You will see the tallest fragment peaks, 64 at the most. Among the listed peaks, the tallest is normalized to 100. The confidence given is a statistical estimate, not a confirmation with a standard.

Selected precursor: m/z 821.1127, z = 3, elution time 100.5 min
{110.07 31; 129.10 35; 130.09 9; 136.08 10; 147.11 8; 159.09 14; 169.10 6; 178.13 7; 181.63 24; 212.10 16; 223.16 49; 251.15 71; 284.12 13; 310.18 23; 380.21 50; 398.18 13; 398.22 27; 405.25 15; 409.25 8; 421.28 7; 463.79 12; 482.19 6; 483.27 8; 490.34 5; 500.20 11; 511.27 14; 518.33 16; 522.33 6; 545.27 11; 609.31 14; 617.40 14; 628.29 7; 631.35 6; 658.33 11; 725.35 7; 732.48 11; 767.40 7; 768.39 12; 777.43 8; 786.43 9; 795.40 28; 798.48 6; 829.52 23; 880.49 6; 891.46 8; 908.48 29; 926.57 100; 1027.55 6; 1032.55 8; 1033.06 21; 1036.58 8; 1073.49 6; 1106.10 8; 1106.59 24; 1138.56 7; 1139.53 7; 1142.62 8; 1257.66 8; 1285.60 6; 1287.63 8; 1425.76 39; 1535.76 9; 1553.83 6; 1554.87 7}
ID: HLFPNWIKPADSEPPPLLVYK 0.99
Modifications: none
Precursor mass error: -1.7 ppm
Matched intensity: 79%
Bond coverage: 15 of 20
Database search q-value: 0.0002
Observed mass: 2460.316 Da
Labelled peaks: 147.11 = y1, 310.18 = y2, 409.25 = y3, 522.33 = y4, 732.48 = y6, 829.52 = y7, 926.57 = y8, 463.79 = y8(2+), 1142.62 = y10, 1257.66 = y11, 1425.76 = y13, 1553.83 = y14, 777.43 = y14(2+), 1032.55 = y18(2+), 1106.10 = y19(2+), 251.15 = b2, 398.22 = b3, 609.31 = b5, 795.40 = b6, 908.48 = b7, 1036.58 = b8, 1535.76 = b13, 768.39 = b13(2+), 129.10 = y1-18, 130.09 = y1-17, 380.21 = b3-18, 891.46 = b7-17, 223.16 = a2, 767.40 = a6, 169.10 = int PA, 212.10 = int PN, 284.12 = int PAD, 405.25 = int PPPL, 421.28 = int PPLL, 500.20 = int PADSE, 511.27 = int PNWI, 518.33 = int PPPLL, 617.40 = int PPPLLV, 110.07 = H immonium, 136.08 = Y immonium, 159.09 = W immonium

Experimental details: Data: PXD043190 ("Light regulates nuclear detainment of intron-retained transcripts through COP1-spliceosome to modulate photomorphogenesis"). Sampled organism(s): Arabidopsis thaliana. Recorded for this sample: genotype: DCS3 overexpression (HA tag); treatment: immunoprecipitation bait DCS3 (HA tag). The protease used was trypsin. MS/MS on Orbitrap Fusion, fragmentation by HCD.